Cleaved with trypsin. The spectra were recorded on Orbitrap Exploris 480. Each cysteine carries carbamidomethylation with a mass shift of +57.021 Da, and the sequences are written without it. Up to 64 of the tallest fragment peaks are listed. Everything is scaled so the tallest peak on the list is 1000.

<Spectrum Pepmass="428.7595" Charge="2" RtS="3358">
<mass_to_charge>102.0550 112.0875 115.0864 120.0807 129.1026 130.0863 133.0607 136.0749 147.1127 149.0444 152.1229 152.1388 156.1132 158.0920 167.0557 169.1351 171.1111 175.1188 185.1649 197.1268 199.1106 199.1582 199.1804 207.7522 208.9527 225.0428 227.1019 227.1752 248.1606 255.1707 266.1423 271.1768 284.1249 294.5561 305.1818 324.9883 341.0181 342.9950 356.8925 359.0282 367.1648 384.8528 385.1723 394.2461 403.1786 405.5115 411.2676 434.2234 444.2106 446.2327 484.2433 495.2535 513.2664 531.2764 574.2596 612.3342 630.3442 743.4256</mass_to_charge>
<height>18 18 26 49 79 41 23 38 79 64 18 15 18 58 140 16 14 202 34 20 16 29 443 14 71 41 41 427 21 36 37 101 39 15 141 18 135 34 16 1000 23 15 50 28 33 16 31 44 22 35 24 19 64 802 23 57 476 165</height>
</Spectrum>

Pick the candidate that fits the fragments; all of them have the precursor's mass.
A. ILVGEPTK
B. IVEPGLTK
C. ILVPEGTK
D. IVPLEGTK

Answer C: ILVPEGTK. The matched b and y ions number 7 for A, 3 for B, 9 for C and 5 for D.

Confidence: 0.99
Fragment annotation: Imm-E 102.0550 | y1-H2O 129.1026 | y1-NH3 130.0863 | y1 147.1127 | internal-VP-CO 169.1351 | internal-VP 197.1268 | a2 199.1804 | internal-PE 227.1019 | b2 227.1752 | y2 248.1606 | y5++ 266.1423 | internal-PEG 284.1249 | y3 305.1818 | internal-PEGT 385.1723 | y4 434.2234 | y5-H2O 513.2664 | y5 531.2764 | y6-H2O 612.3342 | y6 630.3442 | y7 743.4256